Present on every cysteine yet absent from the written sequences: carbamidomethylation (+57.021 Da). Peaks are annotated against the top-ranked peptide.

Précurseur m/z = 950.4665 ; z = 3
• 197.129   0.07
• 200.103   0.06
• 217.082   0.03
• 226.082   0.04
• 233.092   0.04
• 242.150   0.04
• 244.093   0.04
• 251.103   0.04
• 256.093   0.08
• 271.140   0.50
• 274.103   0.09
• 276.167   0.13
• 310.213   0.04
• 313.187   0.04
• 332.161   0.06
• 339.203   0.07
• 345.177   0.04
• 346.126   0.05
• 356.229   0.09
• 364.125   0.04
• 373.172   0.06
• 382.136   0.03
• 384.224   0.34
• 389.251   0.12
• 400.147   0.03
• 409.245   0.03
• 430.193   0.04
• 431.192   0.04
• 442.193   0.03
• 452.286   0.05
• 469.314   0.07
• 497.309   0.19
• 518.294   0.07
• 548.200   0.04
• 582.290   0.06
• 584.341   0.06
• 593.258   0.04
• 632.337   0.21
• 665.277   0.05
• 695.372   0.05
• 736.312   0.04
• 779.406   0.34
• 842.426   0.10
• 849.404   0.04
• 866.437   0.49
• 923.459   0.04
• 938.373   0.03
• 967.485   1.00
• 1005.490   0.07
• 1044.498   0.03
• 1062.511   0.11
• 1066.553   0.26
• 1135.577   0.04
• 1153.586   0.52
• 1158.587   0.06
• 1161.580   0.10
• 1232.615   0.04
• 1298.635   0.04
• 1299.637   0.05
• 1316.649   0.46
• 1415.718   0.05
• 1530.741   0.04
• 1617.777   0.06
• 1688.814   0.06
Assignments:
* 276.167 = y(2) +TR
* 389.251 = y(3) +L
* 518.294 = y(4) +E
* 632.337 = y(5) +N
* 779.406 = y(6) +F
* 866.437 = y(7) +S
* 967.485 = y(8) +T
* 1066.553 = y(9) +V
* 1153.586 = y(10) +S
* 1316.649 = y(11) +Y
* 1415.718 = y(12) +V
* 1530.741 = y(13) +D
* 1617.777 = y(14) +S
* 1688.814 = y(15) +A
* 271.140 = b(3) +AAQ
* 384.224 = b(4) +I
* 497.309 = b(5) +L
* 584.341 = b(6) +S
* 842.426 = b(8) +EE
* 1005.490 = b(9) +Y
* 1062.511 = b(10) +G
* 1161.580 = b(11) +V
* 1232.615 = b(12) +A
* 849.404 = y(7)-NH3
* 1135.577 = y(10)-H2O
* 1298.635 = y(11)-H2O
* 695.372 = b(7)-H2O
* 1044.498 = b(10)-H2O
* 356.229 = a(4)
* 469.314 = a(5)
* 200.103 = internal AQ
* 217.082 = internal SE
* 226.082 = internal NE-H2O
* 233.092 = internal YS-H2O
* 242.150 = internal QI
* 244.093 = internal NE
* 251.103 = internal YS
* 256.093 = internal ASD-H2O
* 274.103 = internal ASD
* 313.187 = internal AQI
* 346.126 = internal SEE
* 373.172 = internal VASD
* 1299.637 = y(11)-H2O isotope
Peptide matches:
* AAQILSEEYGVASDVYSVTSFNELTR: 99%
PTMs: none; Formula: C125H193N31O45; Calculated monoisotopic mass: 2848.3767 Da; Source protein: Pyruvate dehydrogenase E1 component (aceE, B6ELF6); Measured neutral mass: 2848.378 Da; Order not shown by the fragments: A1-Q3, T25-R26

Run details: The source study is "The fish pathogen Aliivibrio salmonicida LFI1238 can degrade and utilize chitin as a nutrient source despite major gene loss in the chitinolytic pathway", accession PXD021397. The sample is from Aliivibrio salmonicida LFI1238. Conditions of this sample: strain: LFI1238; medium: minimal medium with 1% beta-chitin as sole carbon source; time: mid-exponential phase. Digestion enzyme: trypsin. MS/MS on Q Exactive, fragmentation by HCD.